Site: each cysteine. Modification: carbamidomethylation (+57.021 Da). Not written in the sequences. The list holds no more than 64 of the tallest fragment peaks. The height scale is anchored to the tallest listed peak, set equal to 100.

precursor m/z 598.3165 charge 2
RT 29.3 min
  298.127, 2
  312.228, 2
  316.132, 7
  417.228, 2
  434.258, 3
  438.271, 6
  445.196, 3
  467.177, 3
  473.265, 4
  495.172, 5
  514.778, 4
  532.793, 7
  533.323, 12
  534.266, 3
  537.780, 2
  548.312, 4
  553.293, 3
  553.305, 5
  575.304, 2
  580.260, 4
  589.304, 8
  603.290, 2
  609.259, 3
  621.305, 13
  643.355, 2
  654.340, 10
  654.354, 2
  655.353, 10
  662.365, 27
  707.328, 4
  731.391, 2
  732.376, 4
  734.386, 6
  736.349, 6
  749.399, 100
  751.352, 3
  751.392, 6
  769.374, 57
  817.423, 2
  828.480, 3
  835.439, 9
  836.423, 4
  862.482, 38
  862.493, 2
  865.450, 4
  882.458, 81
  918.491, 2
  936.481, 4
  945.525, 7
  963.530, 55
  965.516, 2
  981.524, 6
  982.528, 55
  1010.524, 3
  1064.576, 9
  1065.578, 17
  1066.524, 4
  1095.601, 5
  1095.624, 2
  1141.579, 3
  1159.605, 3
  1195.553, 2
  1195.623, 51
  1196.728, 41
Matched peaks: [(316.132, "b3-18"), (417.228, "y3-17"), (434.258, "y3"), (473.265, "y8-18(2+)"), (532.793, "y9(2+)"), (533.323, "y4"), (589.304, "p-18(2+)"), (662.365, "y5"), (731.391, "y6-18"), (732.376, "y6-17"), (749.399, "y6"), (862.482, "y7"), (945.525, "y8-18"), (963.530, "y8"), (1064.576, "y9"), (1195.623, "p")]
Candidate sequences: {"MTTLSEVMRK": "confident, 99%"}
Modifications: none
Calculated mass: 1194.6101 Da
Precursor error: +7.0 ppm
Intensity explained: 44%
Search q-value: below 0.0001
Order taken from the database: M8-K10

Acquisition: Derived from Chryseobacterium nematophagum. Sample details: material: culture supernatant (secreted proteins); time: overnight culture; extract: TCA precipitation. Protease for the digest: trypsin. The measurements were made on timsTOF HT.